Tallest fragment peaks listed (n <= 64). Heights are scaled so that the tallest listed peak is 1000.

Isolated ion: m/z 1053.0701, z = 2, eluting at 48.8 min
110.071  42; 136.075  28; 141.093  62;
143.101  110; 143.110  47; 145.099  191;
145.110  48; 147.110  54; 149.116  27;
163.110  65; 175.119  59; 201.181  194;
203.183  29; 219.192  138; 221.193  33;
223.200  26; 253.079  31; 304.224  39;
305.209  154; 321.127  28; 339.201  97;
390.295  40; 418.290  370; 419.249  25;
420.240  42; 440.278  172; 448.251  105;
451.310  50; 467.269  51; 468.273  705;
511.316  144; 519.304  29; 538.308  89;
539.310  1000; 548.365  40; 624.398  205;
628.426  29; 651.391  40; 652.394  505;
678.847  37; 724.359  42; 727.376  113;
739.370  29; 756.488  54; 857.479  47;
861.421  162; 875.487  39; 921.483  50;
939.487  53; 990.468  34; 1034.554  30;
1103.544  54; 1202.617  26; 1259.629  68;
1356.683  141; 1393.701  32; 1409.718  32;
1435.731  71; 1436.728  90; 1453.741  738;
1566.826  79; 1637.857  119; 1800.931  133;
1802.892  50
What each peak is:
110.071	imm. H
136.075	imm. Y
175.119	y1
440.278	a1
448.251	y4
468.273	b1
511.316	a2
539.310	b2
624.398	a3
652.394	b3
678.847	y12(2+)
724.359	y6
727.376	y13(2+)
861.421	y7
990.468	y8
1103.544	y9
1202.617	y10
1259.629	y11
1356.683	y12
1435.731	y13-18
1436.728	y13-17
1453.741	y13
1566.826	y14
1637.857	y15
First choice: (+304.21)-YALPPGVLEHFETATR
Estimated probability: 0.99
PTMs: an iTRAQ 8-plex tag on the N-terminus
Formula: C90[13C]7H149N24[15N]O27
Monoisotopic mass: 2104.1260 Da
Matched intensity: 63%
Neutral mass: 2104.126 Da
Residues the ladder does not order: F11-E12, T13-T15

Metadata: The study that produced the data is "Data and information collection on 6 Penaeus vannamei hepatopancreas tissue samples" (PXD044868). Origin (species): Penaeus vannamei. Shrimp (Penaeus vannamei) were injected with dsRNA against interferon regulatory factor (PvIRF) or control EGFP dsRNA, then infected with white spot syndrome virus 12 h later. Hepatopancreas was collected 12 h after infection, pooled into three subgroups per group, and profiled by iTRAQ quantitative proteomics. Recorded for this sample: material: hepatopancreas; treatment: white spot syndrome virus infection; time: 12 h post infection. enzyme=trypsin. Data were collected on Q Exactive HF.